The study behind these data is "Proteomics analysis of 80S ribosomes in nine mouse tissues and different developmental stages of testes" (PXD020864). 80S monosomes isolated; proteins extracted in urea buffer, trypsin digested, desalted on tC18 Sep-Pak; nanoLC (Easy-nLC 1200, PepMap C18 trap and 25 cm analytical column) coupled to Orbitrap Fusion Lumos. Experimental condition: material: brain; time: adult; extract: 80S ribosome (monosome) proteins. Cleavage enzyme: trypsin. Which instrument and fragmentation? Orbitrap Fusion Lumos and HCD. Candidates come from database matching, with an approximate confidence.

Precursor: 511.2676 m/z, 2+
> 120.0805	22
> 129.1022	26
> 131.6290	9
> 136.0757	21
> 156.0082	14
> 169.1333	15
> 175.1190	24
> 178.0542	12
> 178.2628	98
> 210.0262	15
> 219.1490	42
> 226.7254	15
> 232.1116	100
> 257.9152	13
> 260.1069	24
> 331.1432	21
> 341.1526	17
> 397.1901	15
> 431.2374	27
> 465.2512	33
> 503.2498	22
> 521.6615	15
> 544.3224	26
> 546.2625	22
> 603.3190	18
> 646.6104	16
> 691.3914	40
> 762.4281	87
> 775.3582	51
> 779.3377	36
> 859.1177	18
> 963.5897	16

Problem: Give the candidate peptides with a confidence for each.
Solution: C[Carbamidomethyl]VAFIGQAR
Match confidence: 0.99

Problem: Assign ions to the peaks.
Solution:
175.1190 y1
431.2374 y4
544.3224 y5
691.3914 y6
762.4281 y7
260.1069 b2
331.1432 b3
232.1116 a2
120.0805 imm. F